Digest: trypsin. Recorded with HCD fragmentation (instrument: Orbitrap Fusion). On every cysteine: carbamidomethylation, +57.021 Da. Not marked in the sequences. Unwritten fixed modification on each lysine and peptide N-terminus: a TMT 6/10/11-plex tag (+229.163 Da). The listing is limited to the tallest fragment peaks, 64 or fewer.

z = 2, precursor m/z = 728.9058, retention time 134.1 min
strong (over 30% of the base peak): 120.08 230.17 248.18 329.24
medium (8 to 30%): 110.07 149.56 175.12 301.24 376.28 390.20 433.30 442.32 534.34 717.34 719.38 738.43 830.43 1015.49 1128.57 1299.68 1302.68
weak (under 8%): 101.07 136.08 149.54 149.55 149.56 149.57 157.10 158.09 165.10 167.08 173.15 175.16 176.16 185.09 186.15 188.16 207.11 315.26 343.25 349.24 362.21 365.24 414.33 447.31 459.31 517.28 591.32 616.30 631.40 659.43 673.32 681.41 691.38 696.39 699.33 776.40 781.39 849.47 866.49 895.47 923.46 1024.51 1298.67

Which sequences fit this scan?
VIGAM[Oxidation]CFGK - confident, 98%

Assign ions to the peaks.
230.17	whole tag
329.24	b1
120.08	imm. F
301.24	a1
376.28	y1
442.32	b2
1015.49	y7
1128.57	y8
433.30	y2
1024.51	b7
414.33	a2